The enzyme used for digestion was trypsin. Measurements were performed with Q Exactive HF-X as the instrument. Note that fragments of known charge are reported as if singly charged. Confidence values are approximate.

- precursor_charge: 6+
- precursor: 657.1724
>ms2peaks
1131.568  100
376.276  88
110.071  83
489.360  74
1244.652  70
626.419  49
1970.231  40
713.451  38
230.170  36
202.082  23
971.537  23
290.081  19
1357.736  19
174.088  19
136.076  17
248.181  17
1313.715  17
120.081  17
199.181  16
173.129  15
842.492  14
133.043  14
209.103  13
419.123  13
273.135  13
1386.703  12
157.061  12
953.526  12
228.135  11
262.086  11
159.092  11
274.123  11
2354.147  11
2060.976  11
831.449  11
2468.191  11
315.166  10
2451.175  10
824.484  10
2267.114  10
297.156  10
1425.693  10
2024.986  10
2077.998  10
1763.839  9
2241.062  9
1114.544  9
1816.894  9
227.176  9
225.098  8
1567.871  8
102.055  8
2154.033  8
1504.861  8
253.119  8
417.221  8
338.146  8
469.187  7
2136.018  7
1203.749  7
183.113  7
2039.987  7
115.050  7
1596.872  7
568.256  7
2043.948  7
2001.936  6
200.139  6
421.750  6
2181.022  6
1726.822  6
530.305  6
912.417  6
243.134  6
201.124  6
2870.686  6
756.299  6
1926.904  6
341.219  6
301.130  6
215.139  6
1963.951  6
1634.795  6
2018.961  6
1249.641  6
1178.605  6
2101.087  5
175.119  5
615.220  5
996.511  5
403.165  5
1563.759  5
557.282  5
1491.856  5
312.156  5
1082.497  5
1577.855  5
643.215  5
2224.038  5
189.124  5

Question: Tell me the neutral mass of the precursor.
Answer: The value is 3936.991 Da, the product of (m/z − 1.00728) and 6.

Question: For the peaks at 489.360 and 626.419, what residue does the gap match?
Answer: Gap of 137.059 observed, consistent with residue mass 137.059 for histidine (H).

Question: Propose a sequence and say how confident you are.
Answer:
1. NSIEAHMEAVHADWK(+229.16)EYLNLLIC(+57.02)EESHLK(+229.16) (0.99)

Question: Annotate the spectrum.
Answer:
| m/z | ion |
|---|---|
| 102.055 | immonium E |
| 110.071 | immonium H |
| 133.043 | immonium C(cam) |
| 136.076 | immonium Y |
| 159.092 | immonium W |
| 173.129 | internal-SI-CO |
| 174.088 | a2 |
| 183.113 | internal-SI-H2O |
| 199.181 | internal-LL-CO |
| 200.139 | internal-LN-CO |
| 201.124 | internal-SI |
| 202.082 | b2 |
| 209.103 | internal-AH |
| 215.139 | internal-IE-CO |
| 225.098 | internal-SH |
| 227.176 | internal-LL |
| 228.135 | internal-LN |
| 230.170 | cleaved tag |
| 243.134 | internal-IE |
| 262.086 | internal-C(+57.02)E-CO |
| 274.123 | internal-IC(+57.02) |
| 290.081 | internal-C(+57.02)E |
| 297.156 | b3-H2O |
| 315.166 | b3 |
| 338.146 | internal-EAH |
| 341.219 | internal-LNL |
| 376.276 | y1 |
| 403.165 | internal-IC(+57.02)E |
| 419.123 | internal-C(+57.02)EE |
| 421.750 | y5 2+ |
| 469.187 | internal-EAHM |
| 489.360 | y2 |
| 557.282 | y7-H2O 2+ |
| 626.419 | y3 |
| 713.451 | y4 |
| 824.484 | y5-H2O |
| 842.492 | y5 |
| 953.526 | y6-H2O |
| 971.537 | y6 |
| 1082.497 | b10 |
| 1114.544 | y7-NH3 |
| 1131.568 | y7 |
| 1244.652 | y8 |
| 1357.736 | y9 |
| 2060.976 | b16-NH3 |
| 2077.998 | b16 |
| 2224.038 | b17-NH3 |
| 2241.062 | b17 |
| 2354.147 | b18 |
| 2451.175 | b19-NH3 |
| 2468.191 | b19 |

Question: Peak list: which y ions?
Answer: y1, y2, y3, y4, y5, y6, y7, y8 and y9.

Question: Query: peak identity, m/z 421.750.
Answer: m/z 421.750, ion y5 2+, the last 5 residues (ESHLK), charge 2+.